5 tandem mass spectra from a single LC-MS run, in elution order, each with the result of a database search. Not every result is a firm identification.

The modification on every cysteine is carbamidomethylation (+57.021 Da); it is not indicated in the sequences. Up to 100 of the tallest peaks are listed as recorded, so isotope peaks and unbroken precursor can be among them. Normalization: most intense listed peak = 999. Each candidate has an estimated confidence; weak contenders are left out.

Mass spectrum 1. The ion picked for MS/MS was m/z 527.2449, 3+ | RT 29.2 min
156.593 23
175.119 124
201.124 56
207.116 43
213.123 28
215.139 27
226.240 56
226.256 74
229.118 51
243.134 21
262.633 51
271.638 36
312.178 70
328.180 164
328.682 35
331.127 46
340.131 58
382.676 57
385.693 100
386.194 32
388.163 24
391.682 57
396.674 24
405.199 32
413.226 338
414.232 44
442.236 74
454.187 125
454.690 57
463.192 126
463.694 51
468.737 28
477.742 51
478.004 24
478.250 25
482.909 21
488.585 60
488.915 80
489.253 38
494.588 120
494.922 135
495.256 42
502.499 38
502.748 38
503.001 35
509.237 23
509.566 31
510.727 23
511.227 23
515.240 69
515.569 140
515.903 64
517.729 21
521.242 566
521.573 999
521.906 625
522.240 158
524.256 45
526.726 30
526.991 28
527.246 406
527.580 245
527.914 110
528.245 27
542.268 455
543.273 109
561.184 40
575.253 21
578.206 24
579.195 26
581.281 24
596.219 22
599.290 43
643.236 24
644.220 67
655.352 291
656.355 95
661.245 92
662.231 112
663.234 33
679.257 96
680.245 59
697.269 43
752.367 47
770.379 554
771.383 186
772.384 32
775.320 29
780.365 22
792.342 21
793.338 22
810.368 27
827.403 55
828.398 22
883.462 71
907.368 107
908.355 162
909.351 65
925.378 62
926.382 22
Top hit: QRS(ph)GSTLDLETHR
Estimated probability: 95%
Alternatives: QRSGS(ph)TLDLETHR 5%
Formula: C60H103N22O26P | Precursor mass error: -1.4 ppm | Cleavages seen: 8 of 12
Assignments, assuming the first: p-17(3+) 521.573; p-17(3+) iso1 521.906; p-18(3+) 521.242; y6 770.379; y4 542.268; p(3+) 527.246; y3 413.226; y5 655.352; p(3+) iso1 527.580; y6 iso1 771.383; y5(2+) 328.180; b8-17 908.355; p-17(3+) iso2 522.240; p-98(3+) iso1 494.922; b8(2+) 463.192; b8-18(2+) 454.187; y1 175.119; p-98(3+) 494.588; p(3+) iso2 527.914; y4 iso1 543.273; b8-18 907.368; y6(2+) 385.693; b6-18 679.257; y5 iso1 656.355; y7(2+) 442.236; y7 883.462; y2 312.178; b8-17 iso1 909.351; b8 925.378; b6-17 680.245; b6-18(2+) 340.131; b8-18(2+) iso1 454.690; internal LD-28 201.124; b8-98 827.403; b8(2+) iso1 463.694; internal LD 229.118; y4-18(2+) 262.633; y6-18 752.367; y4-18 524.256; y3 iso1 414.232; y3(2+) 207.116; b6 697.269; b6-98 599.290; p-98(3+) iso2 495.256; y4(2+) 271.638; y5(2+) iso1 328.682; y6(2+) iso1 386.194; y6 iso2 772.384; p(3+) iso3 528.245; internal TL 215.139; b5-17 579.195; b5-18 578.206; b7-18(2+) 396.674; y2(2+) 156.593; b9-17(2+) 511.227; b9-18(2+) 510.727; b8 iso1 926.382; b5 596.219; b10-18(2+) 575.253; b7-18 792.342; internal LE 243.134

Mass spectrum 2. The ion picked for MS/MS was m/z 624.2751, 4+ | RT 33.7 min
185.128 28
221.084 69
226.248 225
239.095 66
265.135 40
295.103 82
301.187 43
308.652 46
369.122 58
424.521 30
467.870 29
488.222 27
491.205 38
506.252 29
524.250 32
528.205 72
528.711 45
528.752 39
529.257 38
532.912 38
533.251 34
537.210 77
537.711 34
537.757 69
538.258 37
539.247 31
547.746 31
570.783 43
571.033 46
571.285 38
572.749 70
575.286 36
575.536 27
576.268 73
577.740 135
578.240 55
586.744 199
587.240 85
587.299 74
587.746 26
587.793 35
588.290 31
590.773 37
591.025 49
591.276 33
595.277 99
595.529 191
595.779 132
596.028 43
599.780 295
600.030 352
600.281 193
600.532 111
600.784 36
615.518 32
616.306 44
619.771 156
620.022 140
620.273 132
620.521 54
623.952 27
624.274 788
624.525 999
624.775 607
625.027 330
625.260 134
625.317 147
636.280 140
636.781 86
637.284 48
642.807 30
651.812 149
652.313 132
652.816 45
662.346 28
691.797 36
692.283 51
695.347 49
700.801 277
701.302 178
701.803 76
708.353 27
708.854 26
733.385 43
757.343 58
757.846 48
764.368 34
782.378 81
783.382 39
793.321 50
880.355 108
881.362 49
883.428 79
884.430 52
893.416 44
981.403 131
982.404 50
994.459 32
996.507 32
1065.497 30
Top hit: HKGS(ph)HSGTGGSVVELTSTSS(ph)HGPK
Estimated probability: 45%
Alternatives: HKGS(ph)HSGTGGSVVELTSTS(ph)SHGPK 35%; HKGSHS(ph)GTGGSVVELTSTSS(ph)HGPK 10%; HKGSHS(ph)GTGGSVVELTSTS(ph)SHGPK 5%
Assignments, assuming the first: p(4+) iso1 624.525; p(4+) 624.274; p(4+) iso2 624.775; p-98(4+) iso1 600.030; p(4+) iso3 625.027; p-98(4+) 599.780; b14(2+) 700.801; b12(2+) 586.744; p-98(4+) iso2 600.281; b14(2+) iso1 701.302; p-18(4+) 619.771; b14-98(2+) 651.812; p-17(4+) 620.022; b13(2+) 636.280; b12-18(2+) 577.740; p-17(4+) iso1 620.273; b14-98(2+) iso1 652.313; y9 981.403; p-98(4+) iso3 600.532; y8 880.355; b13(2+) iso1 636.781; b12(2+) iso1 587.240; y8-98 782.378; y9-98 883.428; b11(2+) 537.210; b14(2+) iso2 701.803; b11-18(2+) 528.205; b12-98(2+) 537.757; b15(2+) 757.343; b12-18(2+) iso1 578.240; p-17(4+) iso2 620.521; y9-98 iso1 884.430; y7 793.321; y9 iso1 982.404; y8 iso1 881.362; y7-98 695.347; b15(2+) iso1 757.846; b13(2+) iso2 637.284; b6-98(2+) 308.652; b11-18(2+) iso1 528.711; b14-98(2+) iso2 652.816; y3 301.187; b5-98(2+) 265.135; y8-98 iso1 783.382; y9(2+) 491.205; b12-98(2+) iso1 538.258; b14-18(2+) 691.797; b11(2+) iso1 537.711; y10-98 996.507; y10(2+) 547.746; b13(3+) 424.521; y13-98(2+) 662.346; b15-98(2+) 708.353; b11-98(2+) 488.222; b12(2+) iso2 587.746; b15-98(2+) iso1 708.854

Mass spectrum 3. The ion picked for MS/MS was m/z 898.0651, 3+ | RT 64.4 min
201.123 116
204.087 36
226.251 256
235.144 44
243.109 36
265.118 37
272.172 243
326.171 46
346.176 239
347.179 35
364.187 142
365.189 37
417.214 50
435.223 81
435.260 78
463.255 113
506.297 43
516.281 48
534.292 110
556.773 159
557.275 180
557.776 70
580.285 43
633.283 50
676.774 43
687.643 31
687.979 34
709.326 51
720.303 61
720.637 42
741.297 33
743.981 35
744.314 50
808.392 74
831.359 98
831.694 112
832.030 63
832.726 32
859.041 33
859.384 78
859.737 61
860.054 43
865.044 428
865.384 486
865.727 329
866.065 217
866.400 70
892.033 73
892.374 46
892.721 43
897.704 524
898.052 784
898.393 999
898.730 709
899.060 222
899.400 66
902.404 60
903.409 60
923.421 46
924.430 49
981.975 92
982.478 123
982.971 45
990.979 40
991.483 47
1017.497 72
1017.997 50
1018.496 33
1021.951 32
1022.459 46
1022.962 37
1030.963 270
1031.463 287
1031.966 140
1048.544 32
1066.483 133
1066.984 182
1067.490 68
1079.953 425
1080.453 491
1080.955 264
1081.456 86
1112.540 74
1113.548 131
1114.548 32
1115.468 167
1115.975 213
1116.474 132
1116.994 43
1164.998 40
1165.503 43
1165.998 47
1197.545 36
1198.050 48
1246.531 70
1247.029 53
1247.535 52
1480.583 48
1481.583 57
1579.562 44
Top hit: VTYVAPPRPPSPVHEGSEEGS(ph)S(ph)PR
Estimated probability: 45%
Alternatives: VTYVAPPRPPSPVHEGS(ph)EEGSS(ph)PR 35%; another sequence or form 20%
Assignments, assuming the first: y19(2+) iso1 1080.453; y23(3+) iso1 865.384; y23(3+) 865.044; y19(2+) 1079.953; y19-98(2+) iso1 1031.463; y19-98(2+) 1030.963; y19(2+) iso2 1080.955; y2 272.172; b3-18 346.176; y20(2+) iso1 1115.975; y20-98(2+) iso1 1066.984; y20(2+) 1115.468; b3 364.187; y19-98(2+) iso2 1031.966; y20-98(2+) 1066.483; y20(2+) iso2 1116.474; b2 201.123; b4 463.255; y22(3+) iso1 831.694; b5 534.292; y22(3+) 831.359; y19(2+) iso3 1081.456; internal TYVA 435.223; a4 435.260; y22(2+) 1246.531; y20-98(2+) iso2 1067.490; y22(3+) iso2 832.030; y22(2+) iso1 1247.029; y22(2+) iso2 1247.535; b5-18 516.281; y22-98(2+) iso1 1198.050; y21(2+) iso2 1165.998; a5 506.297; y21(2+) iso1 1165.503; y21(2+) 1164.998; b3 iso1 365.189; y22-98(2+) 1197.545; b3-18 iso1 347.179

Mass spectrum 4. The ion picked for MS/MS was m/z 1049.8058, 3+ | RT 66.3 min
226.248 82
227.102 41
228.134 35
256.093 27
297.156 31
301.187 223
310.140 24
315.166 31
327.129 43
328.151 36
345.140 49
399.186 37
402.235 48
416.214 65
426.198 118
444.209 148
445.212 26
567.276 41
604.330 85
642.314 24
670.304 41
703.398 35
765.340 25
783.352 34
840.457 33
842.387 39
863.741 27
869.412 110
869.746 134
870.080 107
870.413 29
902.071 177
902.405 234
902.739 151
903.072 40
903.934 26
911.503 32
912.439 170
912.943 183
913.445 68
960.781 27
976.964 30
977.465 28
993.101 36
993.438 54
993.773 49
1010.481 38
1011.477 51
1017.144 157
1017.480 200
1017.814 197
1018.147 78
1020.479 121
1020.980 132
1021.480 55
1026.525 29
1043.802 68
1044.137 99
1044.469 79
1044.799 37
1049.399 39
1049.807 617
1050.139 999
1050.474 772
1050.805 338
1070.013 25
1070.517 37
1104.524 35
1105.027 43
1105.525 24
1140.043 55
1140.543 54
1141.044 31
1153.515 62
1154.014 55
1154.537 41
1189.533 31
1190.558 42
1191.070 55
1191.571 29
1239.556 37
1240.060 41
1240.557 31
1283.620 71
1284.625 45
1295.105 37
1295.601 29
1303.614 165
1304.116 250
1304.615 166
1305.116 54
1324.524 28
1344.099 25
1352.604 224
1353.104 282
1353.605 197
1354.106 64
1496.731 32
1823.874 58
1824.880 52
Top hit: VAGSEPETAS(ph)VSEPTENVEQDAHVTTTPGK
Estimated probability: 95%
Formula: C127H204N35O56P | Precursor mass error: +0.9 ppm | Cleavages seen: 19 of 29
Assignments: p(3+) iso1 1050.139; p(3+) iso2 1050.474; p(3+) 1049.807; p(3+) iso3 1050.805; y25(2+) iso1 1353.104; y25-98(2+) iso1 1304.116; y25(2+) 1352.604; y3 301.187; p-98(3+) iso1 1017.480; p-98(3+) iso2 1017.814; y25(2+) iso2 1353.605; y17(2+) iso1 912.943; y17(2+) 912.439; y25-98(2+) iso2 1304.615; y25-98(2+) 1303.614; p-98(3+) 1017.144; b5 444.209; y19(2+) iso1 1020.980; y19(2+) 1020.479; b5-18 426.198; p-18(3+) iso1 1044.137; y6 604.330; p-18(3+) iso2 1044.469; p-98(3+) iso3 1018.147; y12 1283.620; y17(2+) iso2 913.445; p-18(3+) 1043.802; a5 416.214; y25(2+) iso3 1354.106; y21(2+) 1153.515; y17 1823.874; y23-98(2+) iso1 1191.070; y22-98(2+) 1140.043; y19(2+) iso2 1021.480; y21(2+) iso1 1154.014; y22-98(2+) iso1 1140.543; y28(3+) iso1 993.438; y25-98(2+) iso3 1305.116; y17 iso1 1824.880; y19-18(2+) 1011.477; internal TEN 345.140; y28(3+) iso2 993.773; y4 402.235; y12 iso1 1284.625; y21-98(2+) iso1 1105.027; internal TEN-18 327.129; y23-98(2+) 1190.558; internal EP 227.102; b7 670.304; y23(2+) iso1 1240.060; b9 842.387; b11-98 1010.481; y23(2+) 1239.556; internal PETA 399.186; p-18(3+) iso3 1044.799; y20(2+) iso1 1070.517; y28(3+) 993.101; internal PET 328.151; y7 703.398; b3 228.134; y21-98(2+) 1104.524; y8 840.457; y14 1496.731; y9 911.503; b4-18 297.156; y22-98(2+) iso2 1141.044; b4 315.166; y23(2+) iso2 1240.557; y18(2+) 976.964; y10 1026.525; y23-98(2+) iso2 1191.571; y18(2+) iso1 977.465; b13 1324.524; y17-17(2+) 903.934; b5 iso1 445.212; y25-17(2+) 1344.099; y20(2+) 1070.013; y21-98(2+) iso2 1105.525; y12(2+) 642.314; internal PET-18 310.140

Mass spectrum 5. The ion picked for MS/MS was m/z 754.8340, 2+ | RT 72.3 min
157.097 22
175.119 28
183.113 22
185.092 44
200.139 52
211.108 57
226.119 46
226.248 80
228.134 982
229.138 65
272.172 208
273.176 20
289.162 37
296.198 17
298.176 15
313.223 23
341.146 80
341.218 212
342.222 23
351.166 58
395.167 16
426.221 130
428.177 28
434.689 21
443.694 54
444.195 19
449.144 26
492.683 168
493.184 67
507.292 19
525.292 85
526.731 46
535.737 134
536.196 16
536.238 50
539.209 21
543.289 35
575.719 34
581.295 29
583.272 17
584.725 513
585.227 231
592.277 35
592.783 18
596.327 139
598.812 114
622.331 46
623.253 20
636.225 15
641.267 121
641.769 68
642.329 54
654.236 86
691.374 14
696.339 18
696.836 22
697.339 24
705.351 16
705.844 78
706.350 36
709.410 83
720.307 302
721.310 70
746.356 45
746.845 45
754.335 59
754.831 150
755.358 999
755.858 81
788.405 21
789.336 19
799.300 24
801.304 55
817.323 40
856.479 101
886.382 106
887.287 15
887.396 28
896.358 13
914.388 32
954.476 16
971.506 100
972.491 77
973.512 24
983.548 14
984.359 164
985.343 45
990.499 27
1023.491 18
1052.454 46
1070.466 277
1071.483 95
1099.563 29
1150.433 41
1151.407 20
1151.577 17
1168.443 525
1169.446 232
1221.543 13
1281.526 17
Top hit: INIPSPS(ph)PPSS(ph)PR
Estimated probability: 98%
Formula: C59H99N17O25P2 | Precursor mass error: +4.1 ppm | Cleavages seen: 8 of 12
Assignments: b2 228.134; y10 1168.443; y10(2+) 584.725; y6 720.307; y10-98 1070.466; y10 iso1 1169.446; y10(2+) iso1 585.227; b3 341.218; y2 272.172; y8(2+) 492.683; y8 984.359; p(2+) 754.831; y10-98(2+) 535.737; y11(2+) 641.267; y8-98 886.382; p-98(2+) 705.844; y6 iso1 721.310; y11(2+) iso1 641.769; y8(2+) iso1 493.184; b2 iso1 229.138; b2-17 211.108; y8-98(2+) 443.694; a2 200.139; y10-98(2+) iso1 536.238; y6-98 622.331; internal PS 185.092; y10-18 1150.433; p-98(2+) iso1 706.350; y11-98(2+) 592.277; y10-18(2+) 575.719; y1 175.119; internal PSPS(ph) 449.144; a3 313.223; b3 iso1 342.222; internal PS-28 157.097; y10-17 1151.407; y2 iso1 273.176; y5 623.253; y7-98 789.336; b5-18 507.292; y8-98(2+) iso1 444.195; y11-98(2+) iso1 592.783; y11 1281.526; y7-98(2+) 395.167; y9(2+) 536.196; internal IPS 298.176; b7-98 691.374

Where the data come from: Organism(s): Arabidopsis thaliana. Recorded for this sample: strain: Col-0; genotype: wild type; material: root; treatment: abscisic acid (ABA); dose: 50 µM; time: 0 min; extract: phosphopeptide enrichment (HAMMOC). The peptides come from proteins digested with trypsin. Instrument: Q Exactive, HCD.